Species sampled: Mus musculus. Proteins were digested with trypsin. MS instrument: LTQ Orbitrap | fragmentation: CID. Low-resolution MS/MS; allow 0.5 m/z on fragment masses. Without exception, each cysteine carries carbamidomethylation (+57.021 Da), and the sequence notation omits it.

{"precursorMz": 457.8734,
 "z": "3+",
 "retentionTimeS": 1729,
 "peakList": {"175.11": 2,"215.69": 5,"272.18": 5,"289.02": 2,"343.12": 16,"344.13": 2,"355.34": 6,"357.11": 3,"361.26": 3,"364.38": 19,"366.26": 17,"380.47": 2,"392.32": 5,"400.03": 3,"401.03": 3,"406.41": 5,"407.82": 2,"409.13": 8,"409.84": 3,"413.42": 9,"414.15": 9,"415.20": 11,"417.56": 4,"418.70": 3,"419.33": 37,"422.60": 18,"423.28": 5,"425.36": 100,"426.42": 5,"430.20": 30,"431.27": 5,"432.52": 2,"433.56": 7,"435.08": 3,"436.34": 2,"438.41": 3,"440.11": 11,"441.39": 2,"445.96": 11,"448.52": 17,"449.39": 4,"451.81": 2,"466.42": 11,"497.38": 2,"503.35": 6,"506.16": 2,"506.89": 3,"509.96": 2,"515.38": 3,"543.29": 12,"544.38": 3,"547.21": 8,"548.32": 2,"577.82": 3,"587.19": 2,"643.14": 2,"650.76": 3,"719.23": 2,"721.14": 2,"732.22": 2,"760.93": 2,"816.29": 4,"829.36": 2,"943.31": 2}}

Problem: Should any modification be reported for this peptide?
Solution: Yes, namely phosphorylation on S3 and phosphorylation on T5.

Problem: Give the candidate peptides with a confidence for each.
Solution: {"AKS[Phospho]PT[Phospho]PSLSPAR": "95%"}

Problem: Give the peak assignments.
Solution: y3 343.12 | y4 430.20 | y5 543.29 | y7^2+ 364.38 | y9^2+ 503.35 | y11^2+ 650.76 | b7 829.36 | b7^2+ 415.20 | b5-H3PO4 547.21 | b8-H3PO4^2+ 422.60 | b9-H3PO4^2+ 466.42 | b4-H3PO4 or b7-H3PO4^2+ 366.26 | y8-H2O^2+ or b4-H2O 445.96 | prec-H3PO4^3+ 425.36 | y4 isotope 431.27 | y5 isotope 544.38 | b5-H3PO4 isotope 548.32

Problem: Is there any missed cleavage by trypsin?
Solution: 1 left uncut: after K2.